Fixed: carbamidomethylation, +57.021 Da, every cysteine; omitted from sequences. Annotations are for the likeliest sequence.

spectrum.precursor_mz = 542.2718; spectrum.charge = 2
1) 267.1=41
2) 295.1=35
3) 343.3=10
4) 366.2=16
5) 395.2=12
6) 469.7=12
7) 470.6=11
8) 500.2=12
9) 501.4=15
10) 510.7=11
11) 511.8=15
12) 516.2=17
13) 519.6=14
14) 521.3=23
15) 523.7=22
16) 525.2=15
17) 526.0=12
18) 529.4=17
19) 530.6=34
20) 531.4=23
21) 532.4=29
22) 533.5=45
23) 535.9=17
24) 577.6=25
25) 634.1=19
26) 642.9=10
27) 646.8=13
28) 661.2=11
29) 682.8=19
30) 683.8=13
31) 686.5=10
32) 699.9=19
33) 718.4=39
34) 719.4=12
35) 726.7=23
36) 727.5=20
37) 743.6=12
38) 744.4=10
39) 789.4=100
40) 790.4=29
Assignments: {"661.2": "y6+", "718.4": "y7+", "789.4": "y8+", "295.1": "b2+", "366.2": "b3+", "267.1": "a2+", "395.2": "a4+ or y8++", "533.5": "precursor-H2O++", "719.4": "y7+ iso1", "790.4": "y8+ iso1"}
Possible identities:
#1 FFAGGDQSVR (strong)
Molecular formula: C48H70N14O15; Calculated monoisotopic mass: 1082.5145 Da; Share of listed intensity explained: 40%; Bonds covered: 3 of 9; Order not shown by the fragments: G5-R10

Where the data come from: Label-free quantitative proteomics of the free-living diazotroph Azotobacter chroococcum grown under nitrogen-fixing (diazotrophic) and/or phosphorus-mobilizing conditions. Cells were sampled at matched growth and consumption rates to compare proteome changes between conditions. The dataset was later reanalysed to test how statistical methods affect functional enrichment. Conditions of this sample: organism: Azotobacter chroococcum; strain: NCIMB 8003; material: cells. The digesting enzyme was trypsin. The measurements used Orbitrap Fusion as the mass spectrometer and CID for fragmentation. MS2 resolution: low (0.5 m/z tolerance).